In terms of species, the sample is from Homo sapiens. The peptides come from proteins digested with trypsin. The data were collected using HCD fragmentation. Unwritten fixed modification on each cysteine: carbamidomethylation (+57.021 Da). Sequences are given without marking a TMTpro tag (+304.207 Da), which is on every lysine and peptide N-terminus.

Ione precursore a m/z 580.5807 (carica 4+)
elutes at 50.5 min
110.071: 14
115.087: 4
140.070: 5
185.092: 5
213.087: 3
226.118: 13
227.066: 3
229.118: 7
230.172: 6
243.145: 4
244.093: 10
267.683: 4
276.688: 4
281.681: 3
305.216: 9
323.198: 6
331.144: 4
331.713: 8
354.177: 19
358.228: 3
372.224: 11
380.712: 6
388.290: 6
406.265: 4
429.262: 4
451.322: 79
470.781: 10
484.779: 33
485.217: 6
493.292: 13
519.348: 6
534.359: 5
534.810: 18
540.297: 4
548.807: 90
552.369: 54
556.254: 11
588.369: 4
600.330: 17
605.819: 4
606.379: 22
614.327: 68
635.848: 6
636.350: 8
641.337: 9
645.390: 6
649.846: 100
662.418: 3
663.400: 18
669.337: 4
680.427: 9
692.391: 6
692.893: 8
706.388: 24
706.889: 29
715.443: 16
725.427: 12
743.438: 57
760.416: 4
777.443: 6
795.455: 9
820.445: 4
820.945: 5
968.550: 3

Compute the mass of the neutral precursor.
2318.294 Da. Working: subtract the proton mass 1.00728 from the m/z, then multiply by 4.

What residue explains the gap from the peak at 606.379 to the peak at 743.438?
The interval measures 137.059 and matches histidine (H), residue mass 137.059.

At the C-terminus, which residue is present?
It is lysine (K).

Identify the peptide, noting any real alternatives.
TLSHPQQMALLDQTK
Assignment confidence: 99%
Could also be: none in contention

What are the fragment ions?
451.322 [y1], 552.369 [y2], 276.688 [y2 2+], 680.427 [y3], 795.455 [y4], 406.265 [b1], 519.348 [b2], 606.379 [b3], 743.438 [b4], 372.224 [b4 2+], 968.550 [b6], 484.779 [b6 2+], 548.807 [b7 2+], 614.327 [b8 2+], 649.846 [b9 2+], 706.388 [b10 2+], 820.445 [b12 2+], 534.359 [y2-H2O], 267.683 [y2-H2O 2+], 662.418 [y3-H2O], 663.400 [y3-NH3], 331.713 [y3-H2O 2+], 777.443 [y4-H2O], 588.369 [b3-H2O], 725.427 [b4-H2O], 540.297 [b7-NH3 2+], 605.819 [b8-NH3 2+], 641.337 [b9-NH3 2+], 715.443 [a4], 226.118 [PQ internal], 229.118 [LD internal], 244.093 [DQ internal], 331.144 [QMA internal], 354.177 [PQQ internal], 485.217 [PQQM internal], 556.254 [PQQMA internal], 669.337 [PQQMAL internal], 110.071 [immonium H], 305.216 [whole tag], 706.889 [b10 2+ isotope], 820.945 [b12 2+ isotope]

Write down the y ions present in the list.
y1, y2, y3 and y4.

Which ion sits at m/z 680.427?
The ion y3 accounts for m/z 680.427: the last 3 residues (QTK), charge 1+.